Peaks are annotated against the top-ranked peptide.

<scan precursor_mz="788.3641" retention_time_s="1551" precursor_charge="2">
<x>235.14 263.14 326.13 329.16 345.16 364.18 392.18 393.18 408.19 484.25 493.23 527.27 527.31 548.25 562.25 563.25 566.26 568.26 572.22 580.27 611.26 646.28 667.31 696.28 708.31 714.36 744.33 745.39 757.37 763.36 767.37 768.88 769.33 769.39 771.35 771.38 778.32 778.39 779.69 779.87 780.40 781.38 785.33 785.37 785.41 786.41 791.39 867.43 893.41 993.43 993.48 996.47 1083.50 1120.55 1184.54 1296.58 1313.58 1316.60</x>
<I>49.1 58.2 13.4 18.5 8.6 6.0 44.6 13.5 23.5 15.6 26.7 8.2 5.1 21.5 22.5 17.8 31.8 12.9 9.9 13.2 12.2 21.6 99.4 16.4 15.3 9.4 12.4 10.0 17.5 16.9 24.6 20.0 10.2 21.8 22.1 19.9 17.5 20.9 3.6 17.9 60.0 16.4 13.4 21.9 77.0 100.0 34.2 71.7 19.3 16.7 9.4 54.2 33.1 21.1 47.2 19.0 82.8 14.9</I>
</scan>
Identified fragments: {"408.19": "y3", "566.26": "y5", "667.31": "y6", "780.40": "y7", "867.43": "y8", "996.47": "y9", "1083.50": "y10", "1184.54": "y11", "1313.58": "y12", "263.14": "b2", "392.18": "b3", "493.23": "b4", "580.27": "b5", "548.25": "y5-18", "763.36": "y7-17", "1120.55": "y11-64", "1296.58": "y12-17", "562.25": "b5-18", "778.32": "b7-18", "235.14": "a2", "364.18": "a3"}
What it could be:
#1 YVETSESLTGTM[Oxidation]NK (99%)
Modifications: oxidation on M12; Molecular formula: C65H106N16O27S; Theoretical neutral mass: 1574.7134 Da; Intensity explained: 53%; Bond coverage: 9 of 13; Neutral mass: 1574.714 Da

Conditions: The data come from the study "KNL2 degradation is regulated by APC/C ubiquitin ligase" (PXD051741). The biological material was derived from Arabidopsis thaliana. Sample conditions: extract: IgG bead affinity purification, in-gel tryptic digest. The protease used was trypsin. Data acquired on maXis.